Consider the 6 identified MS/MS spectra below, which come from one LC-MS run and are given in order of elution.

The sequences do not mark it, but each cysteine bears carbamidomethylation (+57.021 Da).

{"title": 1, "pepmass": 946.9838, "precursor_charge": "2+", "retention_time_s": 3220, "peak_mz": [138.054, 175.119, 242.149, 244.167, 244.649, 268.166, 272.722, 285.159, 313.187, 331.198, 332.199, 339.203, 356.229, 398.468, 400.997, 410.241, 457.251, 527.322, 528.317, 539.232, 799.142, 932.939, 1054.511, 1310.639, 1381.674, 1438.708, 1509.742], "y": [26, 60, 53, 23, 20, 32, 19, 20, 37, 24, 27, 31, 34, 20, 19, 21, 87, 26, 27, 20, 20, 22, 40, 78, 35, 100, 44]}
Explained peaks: {"175.119": "y1 +R", "457.251": "y4 +PAN", "1054.511": "y10", "1310.639": "y14", "1381.674": "y15 +A", "1438.708": "y16 +G", "1509.742": "y17 +A", "242.149": "b3 +AGL", "313.187": "b4 +A"}
Putative IDs:
  AGLAAAGAGGAAGGPEKEPANR (strong)
Elemental formula: C78H129N27O28
Calculated mass: 1891.9500 Da
Species: Chlamydomonas reinhardtii

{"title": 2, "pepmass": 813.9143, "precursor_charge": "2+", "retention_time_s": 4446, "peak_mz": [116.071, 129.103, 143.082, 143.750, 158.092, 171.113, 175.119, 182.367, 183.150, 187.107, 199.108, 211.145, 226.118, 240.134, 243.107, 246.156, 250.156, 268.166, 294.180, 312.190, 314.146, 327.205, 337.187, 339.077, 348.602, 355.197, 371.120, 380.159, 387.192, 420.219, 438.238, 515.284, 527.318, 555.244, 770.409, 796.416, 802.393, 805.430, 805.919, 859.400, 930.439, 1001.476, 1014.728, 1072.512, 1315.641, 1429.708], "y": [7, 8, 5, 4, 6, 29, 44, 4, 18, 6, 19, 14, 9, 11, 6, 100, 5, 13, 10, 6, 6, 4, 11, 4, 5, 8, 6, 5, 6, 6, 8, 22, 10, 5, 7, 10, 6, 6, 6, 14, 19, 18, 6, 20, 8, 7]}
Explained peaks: {"175.119": "y1 +R", "246.156": "y2 +A", "859.400": "y11", "930.439": "y12 +A", "1001.476": "y13 +A", "1072.512": "y14 +A", "1315.641": "y17 +GSV", "199.108": "b2 +TP", "312.190": "b3 +L", "158.092": "y1-NH3", "294.180": "b3-H2O", "438.238": "b5-H2O", "171.113": "a2", "143.082": "internal-AA", "183.150": "internal-PL-CO", "187.107": "internal-SV", "211.145": "internal-PL", "243.107": "internal-AGGG", "268.166": "internal-PLG", "355.197": "internal-PLGS"}
Putative IDs:
  TPLGSVAAAGGGAGAGADAR (strong)
Elemental formula: C66H111N23O25
Calculated mass: 1625.8121 Da
Species: Chlamydomonas reinhardtii

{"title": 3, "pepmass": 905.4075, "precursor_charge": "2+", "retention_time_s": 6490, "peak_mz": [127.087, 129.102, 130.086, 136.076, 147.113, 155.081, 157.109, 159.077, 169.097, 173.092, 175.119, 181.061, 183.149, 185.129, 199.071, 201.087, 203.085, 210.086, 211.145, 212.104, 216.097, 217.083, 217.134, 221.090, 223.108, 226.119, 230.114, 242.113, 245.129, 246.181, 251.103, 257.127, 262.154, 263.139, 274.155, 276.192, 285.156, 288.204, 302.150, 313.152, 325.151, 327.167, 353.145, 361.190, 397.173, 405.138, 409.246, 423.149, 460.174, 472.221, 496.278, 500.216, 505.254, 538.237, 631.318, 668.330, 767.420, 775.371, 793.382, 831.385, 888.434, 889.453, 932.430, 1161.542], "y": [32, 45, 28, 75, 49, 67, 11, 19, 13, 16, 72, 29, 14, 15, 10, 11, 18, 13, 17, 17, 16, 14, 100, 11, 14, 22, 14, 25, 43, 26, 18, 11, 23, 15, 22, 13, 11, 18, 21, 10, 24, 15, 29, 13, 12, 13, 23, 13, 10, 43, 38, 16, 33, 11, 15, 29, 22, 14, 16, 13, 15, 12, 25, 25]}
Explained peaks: {"147.113": "y1 +K", "246.181": "y2 +V", "409.246": "y3 +Y", "496.278": "y4 +S", "668.330": "y6 +GD", "831.385": "y7 +Y", "932.430": "y8 +T", "1161.542": "y11 +GAT", "217.083": "b2 +ES", "129.102": "y1-H2O", "130.086": "y1-NH3", "199.071": "b2-H2O", "353.145": "b4-H2O", "500.216": "b5-H2O", "212.104": "internal-GAT-H2O", "230.114": "internal-GAT", "242.113": "internal-SGP", "302.150": "internal-GPF", "423.149": "internal-YGDS", "136.076": "imm. Y"}
Putative IDs:
  ESGPFMGATTYGDSYVK (very strong)
Elemental formula: C80H116N18O28S
Calculated mass: 1808.7927 Da
Species: Chlamydomonas reinhardtii

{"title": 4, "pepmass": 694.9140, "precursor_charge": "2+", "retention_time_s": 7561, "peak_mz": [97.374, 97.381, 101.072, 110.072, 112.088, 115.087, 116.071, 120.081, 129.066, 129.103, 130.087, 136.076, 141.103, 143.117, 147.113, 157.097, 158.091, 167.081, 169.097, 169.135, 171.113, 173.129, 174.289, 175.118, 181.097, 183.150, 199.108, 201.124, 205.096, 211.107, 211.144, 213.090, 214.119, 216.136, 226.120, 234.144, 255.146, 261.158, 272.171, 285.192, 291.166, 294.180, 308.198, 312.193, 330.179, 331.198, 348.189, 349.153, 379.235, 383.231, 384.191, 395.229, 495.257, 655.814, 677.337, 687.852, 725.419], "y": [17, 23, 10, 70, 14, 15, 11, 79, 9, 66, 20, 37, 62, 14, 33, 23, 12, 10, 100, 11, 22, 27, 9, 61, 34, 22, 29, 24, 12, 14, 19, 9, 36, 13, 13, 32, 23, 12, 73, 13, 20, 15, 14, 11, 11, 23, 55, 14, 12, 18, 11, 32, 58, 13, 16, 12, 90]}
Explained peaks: {"147.113": "y1 +K", "234.144": "y2 +S", "331.198": "y3 +P", "725.419": "y7", "169.097": "b2 +AP", "379.235": "b4 +LP", "129.103": "y1-H2O", "130.087": "y1-NH3", "216.136": "y2-H2O", "141.103": "a2", "294.180": "internal-LPT-H2O", "308.198": "internal-PLP", "312.193": "internal-LPT", "383.231": "internal-PTLA", "395.229": "internal-PPLS"}
Putative IDs:
  APLPTLAPPLSPSK (strong)
Elemental formula: C65H109N15O18
Calculated mass: 1387.8075 Da
Species: Chlamydomonas reinhardtii

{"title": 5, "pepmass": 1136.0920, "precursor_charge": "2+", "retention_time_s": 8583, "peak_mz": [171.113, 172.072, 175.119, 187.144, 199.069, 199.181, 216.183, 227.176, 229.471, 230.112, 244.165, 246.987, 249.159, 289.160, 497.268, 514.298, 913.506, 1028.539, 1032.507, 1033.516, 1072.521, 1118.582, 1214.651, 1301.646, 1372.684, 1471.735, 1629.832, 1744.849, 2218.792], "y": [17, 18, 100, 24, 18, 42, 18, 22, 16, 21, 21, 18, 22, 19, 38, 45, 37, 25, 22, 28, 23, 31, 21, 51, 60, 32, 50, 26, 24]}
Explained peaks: {"175.119": "y1 +R", "514.298": "y4 +PLE", "913.506": "y8", "1028.539": "y9 +D", "1301.646": "y11 +SW", "1372.684": "y12 +A", "1629.832": "y15 +GTV", "1744.849": "y16 +D", "227.176": "b2 +LL", "1471.735": "b15", "497.268": "y4-NH3", "199.181": "a2", "171.113": "internal-VA", "230.112": "internal-TAG"}
Putative IDs:
  LLTAGADGTVASWDINTAPLER (strong)
Elemental formula: C99H159N27O34
Calculated mass: 2270.1543 Da
Species: Chlamydomonas reinhardtii

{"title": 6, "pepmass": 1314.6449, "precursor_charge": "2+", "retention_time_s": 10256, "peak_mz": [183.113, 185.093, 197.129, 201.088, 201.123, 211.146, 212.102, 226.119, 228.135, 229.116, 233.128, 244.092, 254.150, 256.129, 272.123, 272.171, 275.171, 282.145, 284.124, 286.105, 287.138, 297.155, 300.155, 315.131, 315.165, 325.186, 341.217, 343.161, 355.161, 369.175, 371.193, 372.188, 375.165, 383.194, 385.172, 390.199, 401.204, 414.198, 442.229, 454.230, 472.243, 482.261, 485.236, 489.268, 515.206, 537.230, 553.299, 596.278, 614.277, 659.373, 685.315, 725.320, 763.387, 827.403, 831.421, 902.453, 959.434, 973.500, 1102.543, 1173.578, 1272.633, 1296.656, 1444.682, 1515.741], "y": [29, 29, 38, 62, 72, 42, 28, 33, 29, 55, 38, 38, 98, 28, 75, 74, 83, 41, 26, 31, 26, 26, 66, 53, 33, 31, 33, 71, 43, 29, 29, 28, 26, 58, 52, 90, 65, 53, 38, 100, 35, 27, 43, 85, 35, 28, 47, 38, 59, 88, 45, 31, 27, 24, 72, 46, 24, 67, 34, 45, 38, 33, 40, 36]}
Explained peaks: {"275.171": "y3 +GAK", "390.199": "y4 +D", "489.268": "y5 +V", "659.373": "y7 +AV", "831.421": "y9 +GD", "902.453": "y10 +A", "973.500": "y11 +A", "1102.543": "y12 +E", "1173.578": "y13 +A", "1272.633": "y14 +V", "1444.682": "y16 +GD", "1515.741": "y17 +A", "401.204": "b4", "472.243": "b5 +A", "201.123": "y2-NH3", "372.188": "y4-H2O", "254.150": "b3-H2O", "383.194": "b4-H2O", "454.230": "b5-H2O", "553.299": "b6-H2O", "201.088": "internal-EA", "228.135": "internal-AVG", "229.116": "internal-VE", "244.092": "internal-AGD", "272.123": "internal-VGD", "282.145": "internal-VEA-H2O", "300.155": "internal-VEA", "315.131": "internal-AAGD", "343.161": "internal-AVGD", "371.193": "internal-VGDV"}
Putative IDs:
  ATVEAVGDVAEAAGDVAEAAGDAVVDGAK (very strong)
Elemental formula: C109H178N30O45
Calculated mass: 2627.2562 Da
Species: Chlamydomonas reinhardtii

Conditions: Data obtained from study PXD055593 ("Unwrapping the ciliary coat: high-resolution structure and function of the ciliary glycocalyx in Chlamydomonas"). Source organism: Chlamydomonas reinhardtii. Experimental condition: strain: M32; genotype: wild type; material: isolated cilia. Cleaved with trypsin. Fragment spectra were generated by HCD and measured on Q Exactive HF.